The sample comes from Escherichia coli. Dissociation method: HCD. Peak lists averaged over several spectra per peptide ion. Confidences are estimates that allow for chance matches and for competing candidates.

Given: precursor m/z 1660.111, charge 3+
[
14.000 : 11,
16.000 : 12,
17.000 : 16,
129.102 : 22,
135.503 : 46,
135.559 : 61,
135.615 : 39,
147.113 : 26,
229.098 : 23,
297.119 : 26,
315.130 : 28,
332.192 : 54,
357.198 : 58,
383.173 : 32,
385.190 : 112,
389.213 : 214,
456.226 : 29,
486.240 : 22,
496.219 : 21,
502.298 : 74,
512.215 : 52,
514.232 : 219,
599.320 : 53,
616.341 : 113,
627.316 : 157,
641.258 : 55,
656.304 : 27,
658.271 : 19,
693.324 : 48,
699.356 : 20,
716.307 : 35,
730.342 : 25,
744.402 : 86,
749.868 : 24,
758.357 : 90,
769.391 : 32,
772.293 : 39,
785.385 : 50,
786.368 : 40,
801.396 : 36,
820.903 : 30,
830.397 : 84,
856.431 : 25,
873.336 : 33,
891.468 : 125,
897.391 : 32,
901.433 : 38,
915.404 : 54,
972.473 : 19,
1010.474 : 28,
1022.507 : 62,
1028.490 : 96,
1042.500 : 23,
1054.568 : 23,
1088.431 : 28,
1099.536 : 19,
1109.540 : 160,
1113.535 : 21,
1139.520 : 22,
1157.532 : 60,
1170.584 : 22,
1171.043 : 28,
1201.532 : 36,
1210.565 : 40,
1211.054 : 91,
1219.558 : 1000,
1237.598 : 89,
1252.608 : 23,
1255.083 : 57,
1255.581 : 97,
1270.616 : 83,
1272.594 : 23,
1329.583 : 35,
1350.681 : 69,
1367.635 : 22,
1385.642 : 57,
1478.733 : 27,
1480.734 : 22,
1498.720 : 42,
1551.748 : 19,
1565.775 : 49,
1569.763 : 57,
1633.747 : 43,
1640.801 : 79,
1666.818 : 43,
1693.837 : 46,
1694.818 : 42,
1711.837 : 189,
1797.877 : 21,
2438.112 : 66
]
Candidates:
* EGQLDDKEIEIDLAAAPMGVEIMAPPGMEEMTSQ(deam)LQSMFQNLGGQK - secure, 99%
Elemental formula: C211H341N53O75S5
Monoisotopic mass: 4977.3102 Da
Share of listed intensity explained: 58%
Bond coverage: 24 of 45
From protein: ATP-dependent protease ATPase subunit HslU (hslU, P0A6H5)
Residues the ladder does not order: E1-Q3, L4-D6, P17-M23, A24-Q34, G44-Q45
Annotation:
  129.102 y1-H2O
  147.113 y1
  229.098 PM internal
  297.119 b3-H2O
  315.130 b3
  332.192 y3
  383.173 PPGM internal
  385.190 PMGV internal
  389.213 y4
  502.298 y5
  512.215 PPGME internal
  514.232 PMGVE internal
  599.320 y6-NH3
  616.341 y6
  627.316 PMGVEI internal
  641.258 PPGMEE internal
  658.271 b6
  693.324 b12²⁺
  744.402 y7
  749.868 b13²⁺
  758.357 a7
  785.385 b14²⁺
  786.368 b7
  820.903 b15²⁺
  891.468 y8
  897.391 b8-H2O
  915.404 b8
  1010.474 b9-H2O
  1022.507 y9
  1028.490 b9
  1109.540 y10
  1139.520 b10-H2O
  1157.532 b10
  1211.054 y22-H2O²⁺
  1237.598 y11
  1252.608 b11-H2O
  1255.581 y23²⁺
  1270.616 b11
  1350.681 y12
  1385.642 b12
  1498.720 b13
  1551.748 b14-H2O
  1569.763 b14
  1640.801 b15
  1693.837 b16-H2O
  1694.818 b16-NH3
  1711.837 b16